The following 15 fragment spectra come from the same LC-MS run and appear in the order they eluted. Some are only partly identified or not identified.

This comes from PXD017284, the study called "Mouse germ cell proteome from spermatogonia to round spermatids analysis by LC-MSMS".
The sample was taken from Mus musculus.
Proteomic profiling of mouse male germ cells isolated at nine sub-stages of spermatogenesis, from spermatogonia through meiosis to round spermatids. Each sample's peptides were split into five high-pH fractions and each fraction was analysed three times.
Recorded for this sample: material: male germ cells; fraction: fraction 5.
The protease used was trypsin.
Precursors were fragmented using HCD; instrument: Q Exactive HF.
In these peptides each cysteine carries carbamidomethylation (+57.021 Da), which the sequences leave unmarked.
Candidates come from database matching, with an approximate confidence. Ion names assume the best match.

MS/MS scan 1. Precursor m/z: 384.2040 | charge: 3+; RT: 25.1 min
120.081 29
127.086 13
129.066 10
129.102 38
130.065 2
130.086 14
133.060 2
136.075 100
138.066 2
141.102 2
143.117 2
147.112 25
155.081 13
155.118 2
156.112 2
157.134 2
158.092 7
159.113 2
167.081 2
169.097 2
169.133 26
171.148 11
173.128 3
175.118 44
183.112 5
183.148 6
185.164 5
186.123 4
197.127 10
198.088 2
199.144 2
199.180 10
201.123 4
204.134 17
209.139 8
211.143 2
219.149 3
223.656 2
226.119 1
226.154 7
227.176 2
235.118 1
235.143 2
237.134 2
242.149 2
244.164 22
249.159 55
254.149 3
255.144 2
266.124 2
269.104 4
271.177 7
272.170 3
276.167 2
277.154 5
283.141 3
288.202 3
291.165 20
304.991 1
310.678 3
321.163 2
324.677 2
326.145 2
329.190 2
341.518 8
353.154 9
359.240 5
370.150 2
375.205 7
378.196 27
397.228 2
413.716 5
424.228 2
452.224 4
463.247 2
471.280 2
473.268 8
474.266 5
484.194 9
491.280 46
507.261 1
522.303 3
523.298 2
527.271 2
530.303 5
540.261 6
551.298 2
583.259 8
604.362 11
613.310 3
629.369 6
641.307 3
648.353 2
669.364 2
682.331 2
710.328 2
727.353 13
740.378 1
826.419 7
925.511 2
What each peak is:
147.11: y1
244.16: y2
375.21: y3
613.31: y5
727.35: y6
826.42: y7
413.72: y7++
463.25: y8++
341.52: y9+++
129.07: b2
226.12: b3
129.10: y1-H2O
130.09: y1-NH3
226.15: y2-H2O
710.33: y6-NH3
378.20: p-H2O+++
Ranked matches:
  AGPVVNTHMPK: confident, 99%
Chemical formula: C50H83N15O14S
Source protein: Splicing factor 3B subunit 4 (Sf3b4, Q8QZY9)
Observed mass: 1149.590 Da

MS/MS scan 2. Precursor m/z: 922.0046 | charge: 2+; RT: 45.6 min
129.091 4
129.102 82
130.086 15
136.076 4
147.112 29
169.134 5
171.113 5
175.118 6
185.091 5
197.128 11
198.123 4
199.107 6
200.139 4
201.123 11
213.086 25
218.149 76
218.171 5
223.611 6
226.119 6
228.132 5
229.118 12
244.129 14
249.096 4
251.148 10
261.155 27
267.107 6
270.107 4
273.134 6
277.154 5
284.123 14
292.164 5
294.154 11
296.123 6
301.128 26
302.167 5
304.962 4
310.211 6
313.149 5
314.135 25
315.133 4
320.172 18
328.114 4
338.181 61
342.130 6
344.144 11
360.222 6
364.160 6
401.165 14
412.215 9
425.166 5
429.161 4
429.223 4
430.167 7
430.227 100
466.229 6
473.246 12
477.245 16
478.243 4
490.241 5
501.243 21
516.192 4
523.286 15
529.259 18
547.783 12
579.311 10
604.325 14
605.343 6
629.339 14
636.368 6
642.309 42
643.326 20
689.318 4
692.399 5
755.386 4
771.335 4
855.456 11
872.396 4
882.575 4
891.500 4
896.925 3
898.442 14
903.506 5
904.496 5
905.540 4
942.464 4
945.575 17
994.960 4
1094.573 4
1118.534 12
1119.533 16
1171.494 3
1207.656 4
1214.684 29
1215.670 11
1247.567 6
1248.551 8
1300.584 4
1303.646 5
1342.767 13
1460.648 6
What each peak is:
147.11: y1
261.16: y2
360.22: y3
523.29: y4
636.37: y5
945.58: y8
1214.68: y11
1342.77: y12
201.12: b2
338.18: b3
501.24: b4
629.34: b5
898.44: b8
547.78: b10++
604.33: b11++
129.10: y1-H2O
130.09: y1-NH3
244.13: y2-NH3
320.17: b3-H2O
473.25: a4
270.11: internal PGD
310.21: internal PVI
429.22: internal HYK
466.23: internal PGDPV
579.31: internal PGDPVI
136.08: immonium Y
Ranked matches:
  VTHYKPGDPVILYVNK: confident, 99%
Chemical formula: C87H135N21O23
Source protein: Transmembrane 9 superfamily member 1 (Tm9sf1, Q9DBU0)
Observed mass: 1841.995 Da

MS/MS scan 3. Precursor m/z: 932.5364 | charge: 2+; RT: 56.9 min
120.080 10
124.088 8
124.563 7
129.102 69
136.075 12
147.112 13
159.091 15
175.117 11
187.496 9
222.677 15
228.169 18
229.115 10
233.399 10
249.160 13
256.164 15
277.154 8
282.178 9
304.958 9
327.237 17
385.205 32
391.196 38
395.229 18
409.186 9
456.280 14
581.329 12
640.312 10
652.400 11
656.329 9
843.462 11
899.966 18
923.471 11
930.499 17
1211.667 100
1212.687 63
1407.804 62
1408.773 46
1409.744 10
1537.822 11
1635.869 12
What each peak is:
175.12: y1
843.46: y9
930.50: y10
1211.67: y13
1407.80: y15
228.17: b2
327.24: b3
456.28: b4
652.40: b6
282.18: internal PAI
Ranked matches:
  VKVEPVPAISPATLGAASR picked at isotope +1: fairly confident, 90%
Chemical formula: C83H143N23O25
Source protein: Forkhead box protein K2 (Foxk2, Q3UCQ1)
Observed mass: 1863.058 Da (M+1 peak)

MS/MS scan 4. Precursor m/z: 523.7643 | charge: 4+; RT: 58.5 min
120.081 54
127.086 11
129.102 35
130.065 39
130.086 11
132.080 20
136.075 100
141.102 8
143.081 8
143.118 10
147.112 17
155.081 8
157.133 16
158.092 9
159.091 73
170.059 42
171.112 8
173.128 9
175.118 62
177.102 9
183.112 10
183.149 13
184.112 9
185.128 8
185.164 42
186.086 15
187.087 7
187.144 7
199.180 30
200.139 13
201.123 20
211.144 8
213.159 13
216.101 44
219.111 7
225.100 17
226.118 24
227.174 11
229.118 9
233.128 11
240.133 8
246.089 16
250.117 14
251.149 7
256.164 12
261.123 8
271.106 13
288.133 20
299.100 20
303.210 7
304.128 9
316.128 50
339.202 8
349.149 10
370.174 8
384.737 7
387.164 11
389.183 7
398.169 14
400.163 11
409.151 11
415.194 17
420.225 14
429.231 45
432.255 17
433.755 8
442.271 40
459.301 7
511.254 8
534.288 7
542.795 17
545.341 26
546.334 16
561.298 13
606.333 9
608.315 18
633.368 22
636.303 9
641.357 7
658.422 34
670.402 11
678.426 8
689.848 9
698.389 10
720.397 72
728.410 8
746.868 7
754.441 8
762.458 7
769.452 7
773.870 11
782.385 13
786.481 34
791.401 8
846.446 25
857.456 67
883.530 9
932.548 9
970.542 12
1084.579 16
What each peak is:
175.12: y1
303.21: y2
459.30: y4
546.33: y5
633.37: y6
720.40: y7
857.46: y8
429.23: y8++
970.54: y9
1084.58: y10
542.80: y10++
608.32: y11++
689.85: y12++
746.87: y13++
782.39: y14++
316.13: b2
415.19: b3
158.09: y1-NH3
442.27: y4-NH3
420.23: y8-H2O++
773.87: y14-NH3++
288.13: a2
157.13: internal IA-CO
185.13: internal IA
185.16: internal VI-CO
186.09: internal AN
201.12: internal EV-CO
213.16: internal VI
229.12: internal EV
246.09: internal MN
251.15: internal IH
349.15: internal ANY
409.15: internal NYM
136.08: immonium Y
159.09: immonium W
Ranked matches:
  WEVIANYMNIHSSSGVKR picked at isotope +1: confident, 99%
Chemical formula: C92H143N27O27S
Source protein: DnaJ homolog subfamily C member 2 (Dnajc2, P54103)
Observed mass: 2091.028 Da (M+1 peak)

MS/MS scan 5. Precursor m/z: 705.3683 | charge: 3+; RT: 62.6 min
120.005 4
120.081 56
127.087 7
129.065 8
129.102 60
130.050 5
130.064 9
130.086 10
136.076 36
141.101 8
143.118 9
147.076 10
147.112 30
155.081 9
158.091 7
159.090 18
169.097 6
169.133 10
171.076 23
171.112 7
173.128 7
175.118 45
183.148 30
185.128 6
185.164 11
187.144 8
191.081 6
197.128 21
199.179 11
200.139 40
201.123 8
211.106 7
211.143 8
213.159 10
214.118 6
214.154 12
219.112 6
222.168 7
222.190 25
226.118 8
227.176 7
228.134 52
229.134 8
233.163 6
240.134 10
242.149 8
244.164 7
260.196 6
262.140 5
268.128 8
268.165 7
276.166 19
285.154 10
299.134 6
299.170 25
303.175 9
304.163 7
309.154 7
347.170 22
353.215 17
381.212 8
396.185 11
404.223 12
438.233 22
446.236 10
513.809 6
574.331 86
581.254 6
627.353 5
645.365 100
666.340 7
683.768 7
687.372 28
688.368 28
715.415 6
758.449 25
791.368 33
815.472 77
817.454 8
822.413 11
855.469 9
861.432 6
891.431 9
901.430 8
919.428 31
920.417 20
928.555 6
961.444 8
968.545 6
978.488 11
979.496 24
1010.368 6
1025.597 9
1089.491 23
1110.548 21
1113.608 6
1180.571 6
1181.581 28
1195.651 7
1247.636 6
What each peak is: none made
Ranked matches: not identified
Observed mass: 2113.083 Da

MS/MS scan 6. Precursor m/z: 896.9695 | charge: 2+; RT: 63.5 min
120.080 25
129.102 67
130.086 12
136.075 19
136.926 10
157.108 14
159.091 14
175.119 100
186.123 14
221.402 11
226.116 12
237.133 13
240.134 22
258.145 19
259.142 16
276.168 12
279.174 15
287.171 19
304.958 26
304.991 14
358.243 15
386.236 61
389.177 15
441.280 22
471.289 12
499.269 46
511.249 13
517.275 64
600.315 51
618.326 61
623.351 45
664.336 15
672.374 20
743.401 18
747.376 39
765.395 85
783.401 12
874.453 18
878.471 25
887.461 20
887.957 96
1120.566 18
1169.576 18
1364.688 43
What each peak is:
175.12: y1
276.17: y2
623.35: y5
1120.57: y10
1364.69: y12
672.37: b6
1169.58: b11
157.11: y1-H2O
259.14: y2-NH3
887.46: p-H2O++
887.96: p-NH3++
120.08: immonium F
Ranked matches:
  RVTAPFPSSPESFITR picked at isotope +1: fairly confident, 85%
  another sequence or form: doubtful, 15%
Chemical formula: C81H126N22O24
Source protein: Nuclear receptor coactivator 3 (Ncoa3, O09000)
Observed mass: 1791.924 Da (M+1 peak)

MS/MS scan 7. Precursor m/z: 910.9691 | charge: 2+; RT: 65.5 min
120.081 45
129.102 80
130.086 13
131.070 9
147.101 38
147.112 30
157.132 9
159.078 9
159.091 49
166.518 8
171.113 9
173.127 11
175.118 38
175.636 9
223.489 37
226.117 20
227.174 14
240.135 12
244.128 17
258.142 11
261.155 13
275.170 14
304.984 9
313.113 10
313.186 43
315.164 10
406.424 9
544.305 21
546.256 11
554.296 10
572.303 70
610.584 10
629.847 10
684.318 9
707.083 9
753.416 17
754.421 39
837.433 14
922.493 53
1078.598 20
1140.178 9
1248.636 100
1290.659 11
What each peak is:
147.11: y1
275.17: y2
837.43: y7
1248.64: y10
244.13: b2
315.16: b3
572.30: b6
129.10: y1-H2O
130.09: y1-NH3
258.14: y2-NH3
226.12: b2-H2O
554.30: b6-H2O
544.31: a6
159.08: internal AS
171.11: internal GL
120.08: immonium F
159.09: immonium W
Ranked matches:
  KDASGLPQWSSQFLQK picked at isotope +1: fairly confident, 90%
Chemical formula: C82H126N22O25
Source protein: Abasic site processing protein HMCES (Hmces, Q8R1M0)
Observed mass: 1819.924 Da (M+1 peak)

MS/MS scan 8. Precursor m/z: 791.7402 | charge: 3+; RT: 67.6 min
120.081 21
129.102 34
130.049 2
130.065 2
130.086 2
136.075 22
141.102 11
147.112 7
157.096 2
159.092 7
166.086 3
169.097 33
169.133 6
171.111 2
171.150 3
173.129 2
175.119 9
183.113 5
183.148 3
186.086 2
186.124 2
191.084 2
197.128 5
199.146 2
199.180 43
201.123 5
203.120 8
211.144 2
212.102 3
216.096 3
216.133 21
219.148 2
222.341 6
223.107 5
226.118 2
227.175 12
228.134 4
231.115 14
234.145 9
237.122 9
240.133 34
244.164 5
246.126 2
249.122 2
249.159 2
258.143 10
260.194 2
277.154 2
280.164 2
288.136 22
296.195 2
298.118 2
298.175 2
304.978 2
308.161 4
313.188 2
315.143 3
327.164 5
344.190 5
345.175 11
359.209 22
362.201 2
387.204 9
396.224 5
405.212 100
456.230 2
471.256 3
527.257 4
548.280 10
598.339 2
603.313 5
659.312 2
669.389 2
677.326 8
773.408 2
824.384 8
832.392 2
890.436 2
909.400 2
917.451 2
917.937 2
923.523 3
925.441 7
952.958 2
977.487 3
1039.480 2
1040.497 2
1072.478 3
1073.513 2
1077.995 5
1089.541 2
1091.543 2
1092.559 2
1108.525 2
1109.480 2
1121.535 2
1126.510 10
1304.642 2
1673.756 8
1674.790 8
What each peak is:
147.11: y1
234.15: y2
362.20: y3
548.28: y4
677.33: y5
824.38: y6
925.44: y7
1039.48: y8
1126.51: y9
1673.76: y14
1073.51: y19++
227.18: b2
129.10: y1-H2O
130.09: y1-NH3
216.13: y2-H2O
344.19: y3-H2O
345.18: y3-NH3
659.31: y5-H2O
1108.53: y9-H2O
1109.48: y9-NH3
1121.54: y20-NH3++
296.20: b3-H2O
199.18: a2
240.13: internal LSG-H2O
258.14: internal LSG
280.16: internal PVT-H2O
298.18: internal PVT
313.19: internal SKP
120.08: immonium F
136.08: immonium Y
159.09: immonium W
Ranked matches:
  LLSGLSKPVTSYSNTFEWQSK picked at isotope +1: confident, 99%
Chemical formula: C108H166N26O34
Source protein: Mitotic checkpoint serine/threonine-protein kinase BUB1 (Bub1, O08901)
Observed mass: 2372.199 Da (M+1 peak)

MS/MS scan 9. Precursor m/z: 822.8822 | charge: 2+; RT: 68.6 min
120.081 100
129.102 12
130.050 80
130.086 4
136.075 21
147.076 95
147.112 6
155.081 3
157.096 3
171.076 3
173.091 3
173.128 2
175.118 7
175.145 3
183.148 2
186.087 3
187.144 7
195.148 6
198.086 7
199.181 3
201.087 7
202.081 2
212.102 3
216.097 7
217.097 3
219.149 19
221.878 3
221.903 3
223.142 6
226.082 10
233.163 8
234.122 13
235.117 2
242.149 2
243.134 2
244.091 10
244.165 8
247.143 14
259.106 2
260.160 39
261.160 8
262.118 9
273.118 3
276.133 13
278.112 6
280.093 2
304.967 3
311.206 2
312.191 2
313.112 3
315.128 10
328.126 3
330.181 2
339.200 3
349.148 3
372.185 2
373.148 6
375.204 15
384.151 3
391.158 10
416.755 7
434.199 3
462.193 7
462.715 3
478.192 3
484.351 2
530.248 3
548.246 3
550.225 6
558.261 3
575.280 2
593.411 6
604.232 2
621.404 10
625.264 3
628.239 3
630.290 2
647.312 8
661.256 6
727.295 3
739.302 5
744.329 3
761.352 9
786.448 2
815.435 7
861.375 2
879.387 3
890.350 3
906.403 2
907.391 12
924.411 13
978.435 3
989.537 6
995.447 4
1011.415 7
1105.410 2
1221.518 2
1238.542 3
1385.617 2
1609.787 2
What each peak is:
147.08: y1
260.16: y2
247.14: b2
375.20: b3
647.31: b6
761.35: b7
924.41: b8
995.45: b9
1238.54: b11
1385.62: b12
130.05: y1-NH3
242.15: y2-H2O
243.13: y2-NH3
558.26: b5-H2O
630.29: b6-NH3
744.33: b7-NH3
906.40: b8-H2O
907.39: b8-NH3
978.44: b9-NH3
1221.52: b11-NH3
219.15: a2
173.09: internal AE-CO
186.09: internal NA
198.09: internal QS-H2O
201.09: internal AE
202.08: internal SN
216.10: internal QS
226.08: internal EN-H2O
233.16: internal FI-CO
234.12: internal NF-CO
244.09: internal EN
261.16: internal FI
262.12: internal NF
273.12: internal SNA
276.13: internal FQ
278.11: internal NY
315.13: internal AEN
349.15: internal ANY
373.15: internal ENF-H2O
391.16: internal ENF
478.19: internal NYAE
120.08: immonium F
136.08: immonium Y
Ranked matches:
  VFQSNANYAENFIQ: confident, 99%
Chemical formula: C74H105N19O24
Source protein: Phosphoglucomutase-1 (Pgm1, Q9D0F9)
Observed mass: 1643.750 Da

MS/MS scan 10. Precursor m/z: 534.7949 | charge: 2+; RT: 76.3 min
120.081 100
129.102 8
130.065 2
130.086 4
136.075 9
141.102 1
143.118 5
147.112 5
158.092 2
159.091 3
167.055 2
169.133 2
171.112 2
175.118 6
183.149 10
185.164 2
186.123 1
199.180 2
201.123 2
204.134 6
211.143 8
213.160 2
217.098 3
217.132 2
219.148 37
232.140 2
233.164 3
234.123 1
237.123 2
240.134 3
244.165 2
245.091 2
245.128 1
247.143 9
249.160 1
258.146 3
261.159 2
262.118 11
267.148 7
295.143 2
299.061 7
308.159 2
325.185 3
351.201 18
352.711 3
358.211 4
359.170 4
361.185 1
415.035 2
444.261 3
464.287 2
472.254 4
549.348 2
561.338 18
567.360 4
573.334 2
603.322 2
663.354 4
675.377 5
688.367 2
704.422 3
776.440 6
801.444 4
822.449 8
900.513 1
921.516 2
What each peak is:
147.11: y1
204.13: y2
351.20: y3
464.29: y4
561.34: y5
675.38: y6
822.45: y7
921.52: y8
247.14: b2
129.10: y1-H2O
130.09: y1-NH3
186.12: y2-H2O
219.15: a2
183.15: internal PI-CO
211.14: internal PI
233.16: internal IF-CO
234.12: internal FN-CO
261.16: internal IF
262.12: internal FN
325.19: internal NPI
358.21: internal PIF
359.17: internal FNP
361.19: internal VFN
472.25: internal FNPI
120.08: immonium F
Ranked matches:
  FVFNPIFGK: confident, 99%
Chemical formula: C55H77N11O11
Source protein: ER membrane protein complex subunit 1 (Emc1, Q8C7X2)
Observed mass: 1067.575 Da

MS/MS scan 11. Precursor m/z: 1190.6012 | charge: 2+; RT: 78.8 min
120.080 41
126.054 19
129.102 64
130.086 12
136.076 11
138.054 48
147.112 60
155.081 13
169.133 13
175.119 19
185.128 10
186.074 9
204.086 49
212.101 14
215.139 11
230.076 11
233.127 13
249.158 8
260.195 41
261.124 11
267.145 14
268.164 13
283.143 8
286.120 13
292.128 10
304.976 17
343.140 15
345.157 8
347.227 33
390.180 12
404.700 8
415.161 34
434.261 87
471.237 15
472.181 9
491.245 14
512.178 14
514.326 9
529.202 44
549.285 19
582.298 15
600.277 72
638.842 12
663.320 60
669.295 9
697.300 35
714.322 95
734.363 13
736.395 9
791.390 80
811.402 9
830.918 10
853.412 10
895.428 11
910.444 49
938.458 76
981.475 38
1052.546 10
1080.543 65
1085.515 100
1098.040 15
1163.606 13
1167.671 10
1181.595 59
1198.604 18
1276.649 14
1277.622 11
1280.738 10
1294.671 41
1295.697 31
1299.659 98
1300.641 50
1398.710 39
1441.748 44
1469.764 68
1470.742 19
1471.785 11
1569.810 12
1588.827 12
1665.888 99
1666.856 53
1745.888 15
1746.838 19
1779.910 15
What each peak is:
147.11: y1
260.20: y2
347.23: y3
434.26: y4
549.29: y5
663.32: y6
734.36: y7
791.39: y8
938.46: y9
1085.52: y10
1198.60: y11
1299.66: y12
1398.71: y13
1469.76: y14
1665.89: y16
1779.91: y17
471.24: b5
600.28: b6
714.32: b7
910.44: b9
981.48: b10
1080.54: b11
1181.60: b12
1294.67: b13
1441.75: b14
1588.83: b15
129.10: y1-H2O
130.09: y1-NH3
697.30: b7-NH3
582.30: b12-H2O++
1276.65: b13-H2O
638.84: b13-H2O++
1052.55: a11
155.08: internal GP
212.10: internal NP
215.14: internal TI
230.08: internal ND
268.16: internal PVA
286.12: internal PGM
343.14: internal GPGM
415.16: internal PGME
472.18: internal MENP
529.20: internal PGMEN
120.08: immonium F
Ranked matches:
  KGPGMENPVAVTIFFGANDSSLK picked at isotope +1: confident, 99%
Chemical formula: C106H167N27O33S
Source protein: Isoamyl acetate-hydrolyzing esterase 1 homolog (Iah1, Q9DB29)
Observed mass: 2379.188 Da (M+1 peak)

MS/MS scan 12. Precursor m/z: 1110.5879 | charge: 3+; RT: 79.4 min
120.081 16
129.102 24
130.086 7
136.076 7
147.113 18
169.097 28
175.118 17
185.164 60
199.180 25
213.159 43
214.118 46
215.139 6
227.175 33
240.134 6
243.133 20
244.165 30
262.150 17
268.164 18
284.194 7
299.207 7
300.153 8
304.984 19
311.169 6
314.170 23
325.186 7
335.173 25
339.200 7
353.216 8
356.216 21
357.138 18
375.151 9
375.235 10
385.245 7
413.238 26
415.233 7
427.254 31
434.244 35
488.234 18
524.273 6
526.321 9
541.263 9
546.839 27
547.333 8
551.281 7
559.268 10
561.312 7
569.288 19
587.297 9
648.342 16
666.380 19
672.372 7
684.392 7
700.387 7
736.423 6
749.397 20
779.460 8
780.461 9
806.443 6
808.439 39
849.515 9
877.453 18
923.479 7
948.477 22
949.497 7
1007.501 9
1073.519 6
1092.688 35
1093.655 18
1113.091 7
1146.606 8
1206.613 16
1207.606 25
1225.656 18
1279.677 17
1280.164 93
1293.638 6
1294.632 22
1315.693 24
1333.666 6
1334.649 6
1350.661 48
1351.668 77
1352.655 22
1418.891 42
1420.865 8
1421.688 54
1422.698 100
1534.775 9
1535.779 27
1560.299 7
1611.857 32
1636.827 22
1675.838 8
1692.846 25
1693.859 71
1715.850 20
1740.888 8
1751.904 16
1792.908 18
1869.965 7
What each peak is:
147.11: y1
335.17: y3
434.24: y4
547.33: y5
808.44: y7
923.48: y8
1611.86: y14
806.44: y14++
1740.89: y15
1869.97: y16
1146.61: y19++
1280.16: y22++
1315.69: y23++
213.16: b2
587.30: b6
700.39: b7
129.10: y1-H2O
130.09: y1-NH3
749.40: y13-NH3++
353.22: b4-H2O
569.29: b6-H2O
948.48: b18-NH3++
185.16: a2
240.13: internal APA
268.16: internal PAV
314.17: internal ELA
339.20: internal PLQ
375.15: internal TGSE
415.23: internal PAVF
120.08: immonium F
Ranked matches:
  VLTGSELAPAVFFKEEPPRPLQN(+0.98)NFIVGMK: fairly confident, 85%
  another sequence or form: doubtful, 15%
Chemical formula: C154H241N37O43S
Source protein: Scm polycomb group protein like 2 (Scml2, B1AVB3)
Observed mass: 3328.742 Da

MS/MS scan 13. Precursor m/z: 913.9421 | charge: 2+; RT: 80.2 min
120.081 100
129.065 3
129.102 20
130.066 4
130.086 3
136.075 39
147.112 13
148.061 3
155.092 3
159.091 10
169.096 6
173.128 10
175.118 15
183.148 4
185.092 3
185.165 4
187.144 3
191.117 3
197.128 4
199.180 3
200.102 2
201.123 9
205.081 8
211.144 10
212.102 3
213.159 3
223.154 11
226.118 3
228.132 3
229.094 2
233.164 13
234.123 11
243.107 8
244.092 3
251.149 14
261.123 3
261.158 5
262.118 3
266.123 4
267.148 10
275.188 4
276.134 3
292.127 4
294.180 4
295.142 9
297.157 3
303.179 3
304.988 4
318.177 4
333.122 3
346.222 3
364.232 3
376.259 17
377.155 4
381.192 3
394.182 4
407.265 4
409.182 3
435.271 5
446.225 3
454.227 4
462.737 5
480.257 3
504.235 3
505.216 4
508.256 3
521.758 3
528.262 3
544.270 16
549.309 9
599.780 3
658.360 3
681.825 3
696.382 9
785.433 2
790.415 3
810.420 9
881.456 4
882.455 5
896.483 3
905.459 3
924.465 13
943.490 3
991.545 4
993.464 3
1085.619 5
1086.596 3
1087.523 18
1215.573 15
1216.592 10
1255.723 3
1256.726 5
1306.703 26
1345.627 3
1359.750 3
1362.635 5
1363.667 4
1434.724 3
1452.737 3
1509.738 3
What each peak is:
148.06: y1
205.08: y2
251.15: b2
364.23: b3
435.27: b4
549.31: b5
696.38: b6
810.42: b7
924.47: b8
462.74: b8++
1087.52: b9
544.27: b9++
1215.57: b10
1362.64: b11
681.83: b11++
1509.74: b12
346.22: b3-H2O
454.23: b8-NH3++
599.78: b10-NH3++
1345.63: b11-NH3
223.15: a2
229.09: internal NN
233.16: internal FI-CO
234.12: internal NF-CO
261.16: internal FI
262.12: internal NF
267.15: internal FF-CO
276.13: internal QF
292.13: internal YQ
295.14: internal FF
318.18: internal FIG
120.08: immonium F
136.08: immonium Y
Ranked matches:
  HILANFNNYQFFIGE: confident, 99%
Chemical formula: C87H119N21O23
Source protein: Translationally-controlled tumor protein (Tpt1, P63028)
Observed mass: 1825.870 Da

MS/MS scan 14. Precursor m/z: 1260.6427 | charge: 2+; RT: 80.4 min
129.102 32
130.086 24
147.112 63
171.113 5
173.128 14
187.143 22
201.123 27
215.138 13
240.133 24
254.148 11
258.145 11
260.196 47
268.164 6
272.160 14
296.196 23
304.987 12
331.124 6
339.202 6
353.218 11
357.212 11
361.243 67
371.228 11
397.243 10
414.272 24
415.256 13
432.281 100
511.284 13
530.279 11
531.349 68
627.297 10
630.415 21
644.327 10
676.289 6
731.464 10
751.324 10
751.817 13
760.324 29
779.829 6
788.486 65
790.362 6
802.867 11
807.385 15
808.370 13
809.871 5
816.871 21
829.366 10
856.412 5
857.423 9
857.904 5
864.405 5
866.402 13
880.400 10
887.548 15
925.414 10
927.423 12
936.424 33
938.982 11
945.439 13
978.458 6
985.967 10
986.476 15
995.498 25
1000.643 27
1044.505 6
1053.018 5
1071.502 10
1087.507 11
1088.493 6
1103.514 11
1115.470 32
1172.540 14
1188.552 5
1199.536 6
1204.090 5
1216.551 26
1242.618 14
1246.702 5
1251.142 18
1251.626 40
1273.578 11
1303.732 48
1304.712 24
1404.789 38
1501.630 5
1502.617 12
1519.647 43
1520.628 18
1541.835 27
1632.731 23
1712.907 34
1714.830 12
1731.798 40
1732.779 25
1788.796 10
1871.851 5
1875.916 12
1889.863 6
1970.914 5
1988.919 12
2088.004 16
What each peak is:
147.11: y1
260.20: y2
361.24: y3
432.28: y4
531.35: y5
630.42: y6
731.46: y7
788.49: y8
887.55: y9
1000.64: y10
1246.70: y12
1303.73: y13
1404.79: y14
1541.84: y15
1712.91: y17
995.50: y19++
1053.02: y20++
201.12: b2
415.26: b4
530.28: b5
644.33: b6
807.39: b7
864.41: b8
978.46: b9
1216.55: b11
1273.58: b12
1519.65: b14
760.32: b14++
1632.73: b15
816.87: b15++
1731.80: b16
866.40: b16++
1788.80: b17
1889.86: b18
945.44: b18++
1988.92: b19
2088.00: b20
1044.51: b20++
129.10: y1-H2O
130.09: y1-NH3
414.27: y4-H2O
296.20: b3-H2O
397.24: b4-H2O
627.30: b6-NH3
790.36: b7-NH3
1199.54: b11-NH3
1501.63: b14-H2O
1502.62: b14-NH3
751.32: b14-H2O++
751.82: b14-NH3++
1871.85: b18-H2O
936.42: b18-H2O++
1970.91: b19-H2O
985.97: b19-H2O++
1071.50: b21-NH3++
173.13: a2
1251.14: p-H2O++
1251.63: p-NH3++
171.11: internal VA
187.14: internal IT-CO
215.14: internal IT
240.13: internal VGT-H2O
254.15: internal VAT-H2O
258.15: internal VGT
272.16: internal VAT
331.12: internal TDN
357.21: internal VGTV
371.23: internal LVGT
986.48: b19-H2O++ M+1
Ranked matches:
  LSITDNYGNHTGMDLVGTVVATIK picked at isotope +1: confident, 99%
Chemical formula: C109H179N29O37S
Source protein: Structural maintenance of chromosomes flexible hinge domain-containing protein 1 (Smchd1, Q6P5D8)
Observed mass: 2519.271 Da (M+1 peak)

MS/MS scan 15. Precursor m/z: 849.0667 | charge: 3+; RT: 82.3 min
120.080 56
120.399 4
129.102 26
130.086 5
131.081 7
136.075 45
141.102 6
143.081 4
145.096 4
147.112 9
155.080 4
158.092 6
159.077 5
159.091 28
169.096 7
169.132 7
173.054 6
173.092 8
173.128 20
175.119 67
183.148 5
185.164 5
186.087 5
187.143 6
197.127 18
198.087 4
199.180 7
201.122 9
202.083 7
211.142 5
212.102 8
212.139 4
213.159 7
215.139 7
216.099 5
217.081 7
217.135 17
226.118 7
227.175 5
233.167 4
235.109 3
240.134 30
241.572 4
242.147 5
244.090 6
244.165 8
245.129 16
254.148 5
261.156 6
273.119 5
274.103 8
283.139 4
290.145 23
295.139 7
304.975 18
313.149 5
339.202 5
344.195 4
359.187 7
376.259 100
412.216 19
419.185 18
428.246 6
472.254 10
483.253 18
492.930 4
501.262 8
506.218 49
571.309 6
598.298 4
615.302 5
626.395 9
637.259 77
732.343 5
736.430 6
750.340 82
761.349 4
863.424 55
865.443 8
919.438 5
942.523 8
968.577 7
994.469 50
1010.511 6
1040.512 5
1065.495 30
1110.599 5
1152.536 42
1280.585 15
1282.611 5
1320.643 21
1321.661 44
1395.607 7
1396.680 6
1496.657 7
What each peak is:
175.12: y1
290.15: y2
419.19: y3
506.22: y4
637.26: y5
750.34: y6
863.42: y7
994.47: y8
1065.50: y9
1152.54: y10
1280.59: y12
1395.61: y13
1496.66: y14
159.08: b2
359.19: b4
501.26: b6
615.30: b7
158.09: y1-NH3
273.12: y2-NH3
732.34: y6-H2O
240.13: b3-H2O
412.22: b5-H2O
483.25: b6-H2O
131.08: a2
143.08: internal AA
145.10: internal TA-CO
155.08: internal TA-H2O
173.05: internal DG
173.09: internal TA
173.13: internal TV-CO
186.09: internal AN
187.14: internal LT-CO
197.13: internal LT-H2O
198.09: internal GAS-H2O
199.18: internal LI-CO
201.12: internal TV
202.08: internal NS
215.14: internal LT
216.10: internal GAS
217.08: internal TD
217.14: internal ML-CO
227.18: internal LI
244.09: internal DGA
245.13: internal ML
261.16: internal FL
274.10: internal TDG
120.08: immonium F
Ranked matches:
  GTVTAANSSFLTDGASAMLIMSEDR: confident, 99%
Chemical formula: C105H173N29O40S2
Source protein: Trifunctional enzyme subunit beta, mitochondrial (Hadhb, Q99JY0)
Observed mass: 2544.178 Da